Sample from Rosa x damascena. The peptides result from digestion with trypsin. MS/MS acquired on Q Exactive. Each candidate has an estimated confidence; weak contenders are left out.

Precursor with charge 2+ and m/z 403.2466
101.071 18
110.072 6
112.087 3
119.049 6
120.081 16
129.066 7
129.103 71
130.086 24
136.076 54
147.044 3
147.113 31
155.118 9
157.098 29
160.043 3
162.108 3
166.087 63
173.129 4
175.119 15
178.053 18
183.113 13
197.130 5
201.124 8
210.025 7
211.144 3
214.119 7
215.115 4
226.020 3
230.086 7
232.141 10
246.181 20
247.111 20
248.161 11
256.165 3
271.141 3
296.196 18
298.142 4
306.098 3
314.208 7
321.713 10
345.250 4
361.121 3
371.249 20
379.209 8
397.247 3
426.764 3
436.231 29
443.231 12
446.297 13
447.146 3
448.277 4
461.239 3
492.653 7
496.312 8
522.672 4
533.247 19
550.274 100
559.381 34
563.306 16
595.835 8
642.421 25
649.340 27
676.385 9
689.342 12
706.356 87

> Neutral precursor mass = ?
In daltons, 804.479, from (m/z − 1.00728) × 2.

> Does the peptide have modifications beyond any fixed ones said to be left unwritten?
Yes, it is modified: oxidation on M2.

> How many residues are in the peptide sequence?
It has 7 residues.

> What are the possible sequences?
VM[Oxidation]LTVVK
Conf.: almost certain, 99%
Next best: nothing close

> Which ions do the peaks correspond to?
{"y1-18": 129.103, "y1-17": 130.086, "y1": 147.113, "b2-64": 183.113, "y2": 246.181, "b2": 247.111, "b3-64": 296.196, "y3": 345.250, "parent-64^2": 371.249, "b4-64": 397.247, "b4-18": 443.231, "y4": 446.297, "b4": 461.239, "b5-64": 496.312, "y5": 559.381, "y6-64": 642.421}

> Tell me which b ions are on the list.
b2 and b4.

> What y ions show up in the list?
y1, y2, y3, y4 and y5.

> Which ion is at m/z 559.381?
That's y5 at m/z 559.381, in other words the last 5 residues (LTVVK), charge 1+.

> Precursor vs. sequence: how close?
Since the calculated m/z is 403.2462, the error works out to +0.9 ppm.